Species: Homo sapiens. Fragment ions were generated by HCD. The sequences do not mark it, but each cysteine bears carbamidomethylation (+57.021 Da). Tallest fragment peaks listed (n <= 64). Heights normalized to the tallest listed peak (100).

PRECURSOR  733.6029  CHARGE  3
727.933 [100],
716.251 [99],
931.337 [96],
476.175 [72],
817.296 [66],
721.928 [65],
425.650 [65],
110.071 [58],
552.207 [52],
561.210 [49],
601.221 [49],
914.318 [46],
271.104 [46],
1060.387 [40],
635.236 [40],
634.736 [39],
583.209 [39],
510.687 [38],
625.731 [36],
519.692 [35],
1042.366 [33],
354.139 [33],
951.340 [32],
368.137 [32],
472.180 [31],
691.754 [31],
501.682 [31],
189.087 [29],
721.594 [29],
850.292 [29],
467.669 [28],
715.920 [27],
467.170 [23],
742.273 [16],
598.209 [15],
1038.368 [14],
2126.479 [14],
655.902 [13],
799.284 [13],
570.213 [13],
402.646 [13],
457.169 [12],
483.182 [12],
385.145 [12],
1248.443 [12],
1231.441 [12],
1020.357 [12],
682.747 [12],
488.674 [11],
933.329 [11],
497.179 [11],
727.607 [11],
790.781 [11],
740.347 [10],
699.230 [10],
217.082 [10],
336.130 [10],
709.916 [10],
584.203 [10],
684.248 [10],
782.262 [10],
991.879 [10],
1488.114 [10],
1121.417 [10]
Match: DTHEDHDTSTENTDESNHD
Match confidence: near certain
Lower-ranked matches: none
Chemical formula: C83H119N27O44
Explained intensity: 81%
Order not fixed by the main ion series: D1-T2, H18-D19
Assignments: 110.071 imm. H, 189.087 a2, 217.082 b2, 271.104 y2, 336.130 b3-H2O, 354.139 b3, 368.137 b6++, 385.145 y3, 425.650 b7++, 457.169 y8-H2O++, 467.170 b8-H2O++, 472.180 y4, 476.175 b8++, 483.182 b4, 510.687 b9-H2O++, 519.692 b9++, 561.210 b10-H2O++, 570.213 b10++, 583.209 y5-H2O, 598.209 b5, 601.221 y5, 625.731 b11-H2O++, 634.736 b11++, 635.236 b11++ 13C, 682.747 b12-H2O++, 691.754 b12++, 699.230 y6-NH3, 716.251 y6, 727.607 precursor-H2O+++, 727.933 precursor-NH3+++, 742.273 b13++, 790.781 b14-H2O++, 799.284 y7-H2O, 817.296 y7, 850.292 b7, 914.318 y8-NH3, 931.337 y8, 933.329 b8-H2O, 951.340 b8, 1020.357 b9-H2O, 1038.368 b9, 1042.366 y9-H2O, 1060.387 y9, 1121.417 b10-H2O, 1231.441 y11-NH3, 1248.443 y11